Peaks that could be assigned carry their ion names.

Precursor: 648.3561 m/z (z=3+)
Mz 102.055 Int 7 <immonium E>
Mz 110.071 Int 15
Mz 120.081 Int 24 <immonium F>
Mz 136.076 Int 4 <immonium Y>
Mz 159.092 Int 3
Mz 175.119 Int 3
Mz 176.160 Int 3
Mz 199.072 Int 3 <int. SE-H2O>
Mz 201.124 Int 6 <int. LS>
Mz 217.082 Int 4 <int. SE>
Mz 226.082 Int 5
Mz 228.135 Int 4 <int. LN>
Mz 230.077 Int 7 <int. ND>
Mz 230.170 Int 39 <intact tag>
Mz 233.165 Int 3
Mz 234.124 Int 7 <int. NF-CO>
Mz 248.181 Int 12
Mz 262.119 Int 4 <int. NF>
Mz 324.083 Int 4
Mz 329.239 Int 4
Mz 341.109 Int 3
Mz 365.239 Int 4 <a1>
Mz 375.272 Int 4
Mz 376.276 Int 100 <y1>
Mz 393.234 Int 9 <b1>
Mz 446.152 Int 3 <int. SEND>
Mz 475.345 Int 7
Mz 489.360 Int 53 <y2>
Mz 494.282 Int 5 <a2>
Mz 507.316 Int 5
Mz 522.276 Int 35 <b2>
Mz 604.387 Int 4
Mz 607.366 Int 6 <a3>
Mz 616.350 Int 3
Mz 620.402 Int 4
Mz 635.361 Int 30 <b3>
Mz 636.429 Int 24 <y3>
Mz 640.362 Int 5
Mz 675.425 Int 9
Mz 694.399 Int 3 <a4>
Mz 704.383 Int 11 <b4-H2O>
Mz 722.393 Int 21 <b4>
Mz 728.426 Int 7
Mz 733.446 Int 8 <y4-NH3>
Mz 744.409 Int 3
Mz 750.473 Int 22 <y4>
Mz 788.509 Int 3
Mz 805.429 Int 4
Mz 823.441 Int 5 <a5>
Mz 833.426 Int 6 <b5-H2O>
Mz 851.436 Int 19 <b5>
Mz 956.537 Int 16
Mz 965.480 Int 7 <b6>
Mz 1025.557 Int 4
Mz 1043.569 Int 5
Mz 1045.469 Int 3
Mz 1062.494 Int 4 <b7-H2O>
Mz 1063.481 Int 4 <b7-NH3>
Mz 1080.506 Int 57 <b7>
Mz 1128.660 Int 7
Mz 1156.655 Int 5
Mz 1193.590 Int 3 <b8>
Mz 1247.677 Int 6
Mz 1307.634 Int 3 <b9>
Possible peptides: {"[TMT6plex]-YELSENDLNFIK[TMT6plex]": "very high, 99%"}
Mods: a TMT 6/10/11-plex tag on the N-terminus and a TMT 6/10/11-plex tag on K12 | Chemical formula: C83[13C]8H141N17[15N]2O27 | Intensity explained: 78% | Backbone bonds with an ion: 11 of 11 | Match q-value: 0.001 | From protein: Elongation factor 2 (EEF2, P13639) | Position in protein: 79-90 | Organism: Homo sapiens | Neutral mass: 1942.046 Da | Specificity: one end was not made by the enzyme

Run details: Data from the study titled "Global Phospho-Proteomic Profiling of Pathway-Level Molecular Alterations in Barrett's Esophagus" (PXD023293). The sample was taken from Homo sapiens. Sample details: material: esophageal biopsy; multiplexed: Barrett's esophagus, paired adjacent normal and non-Barrett's control biopsies. The digestion used trypsin. Mass spectrometer: Q Exactive HF-X. Peaks come from MaxQuant's processed lists, in which most multiply charged fragments are given as 1+.